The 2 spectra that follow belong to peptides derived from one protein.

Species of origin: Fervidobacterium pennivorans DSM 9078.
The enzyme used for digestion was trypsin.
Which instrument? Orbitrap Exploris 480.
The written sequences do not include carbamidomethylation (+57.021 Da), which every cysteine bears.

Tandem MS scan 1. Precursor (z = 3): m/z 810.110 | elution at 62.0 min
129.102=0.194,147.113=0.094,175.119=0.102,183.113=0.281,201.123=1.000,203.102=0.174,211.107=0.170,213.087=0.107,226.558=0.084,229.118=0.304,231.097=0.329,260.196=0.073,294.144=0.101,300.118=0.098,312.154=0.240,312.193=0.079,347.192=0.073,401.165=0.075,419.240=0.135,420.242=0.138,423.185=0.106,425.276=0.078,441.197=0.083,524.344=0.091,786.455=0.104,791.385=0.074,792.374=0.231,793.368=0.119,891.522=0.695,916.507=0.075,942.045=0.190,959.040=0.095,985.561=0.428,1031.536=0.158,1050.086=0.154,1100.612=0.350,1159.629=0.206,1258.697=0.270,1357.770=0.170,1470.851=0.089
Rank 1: EVTESTPLTLVVKDENGKEVLK
Probability: 99%
Peak annotations: 201.123 a2, 891.522 y16 2+, 985.561 y18 2+, 1100.612 y20 2+, 231.097 int TE, 229.118 b2, 1258.697 y11, 312.154 b3-H2O, 1159.629 y10, 129.102 y1-H2O, 942.045 y17 2+, 203.102 int TE-CO, 211.107 b2-H2O, 1357.770 y12, 1031.536 y9, 1050.086 y19 2+, 213.087 int TE-H2O, 786.455 y14 2+, 147.113 y1, 524.344 int PLTLV, 1470.851 y13, 441.197 b4-H2O, 312.193 int TPL, 425.276 int PLTL, 916.507 y8, 260.196 y2

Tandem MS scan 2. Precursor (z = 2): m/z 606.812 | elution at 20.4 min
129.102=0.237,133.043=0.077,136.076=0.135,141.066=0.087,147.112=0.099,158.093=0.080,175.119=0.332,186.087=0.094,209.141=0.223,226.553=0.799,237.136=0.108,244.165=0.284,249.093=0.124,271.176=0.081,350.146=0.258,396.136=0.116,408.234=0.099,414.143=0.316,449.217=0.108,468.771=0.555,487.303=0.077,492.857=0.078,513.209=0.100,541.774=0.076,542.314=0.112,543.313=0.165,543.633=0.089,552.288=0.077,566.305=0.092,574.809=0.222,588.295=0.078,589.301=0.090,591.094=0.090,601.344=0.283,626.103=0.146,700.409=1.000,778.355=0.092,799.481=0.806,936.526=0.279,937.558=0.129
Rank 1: M[Oxidation]EHVVNAQLR
Probability: 99%
Peak annotations: 700.409 y6, 799.481 y7, 468.771 y8 2+, 175.119 y1, 414.143 b3, 601.344 y5, 936.526 y8, 350.146 b3-CH4SO, 209.141 int HV-CO, 574.809 precursor-CH4SO 2+, 249.093 a2, 396.136 b3-H2O, 237.136 int HV, 449.217 b4-CH4SO, 513.209 b4, 186.087 int NA, 271.176 y2-NH3, 158.093 y1-NH3, 487.303 y4

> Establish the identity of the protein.
Large ribosomal subunit protein bL25 (rplY, H9UBV0).

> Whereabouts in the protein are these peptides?
MEHVVNAQLR (1-10), EVTESTPLTLVVKDENGKEVLK (56-77).

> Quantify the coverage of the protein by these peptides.
They cover 15% of the protein, 32 of its 219 residues.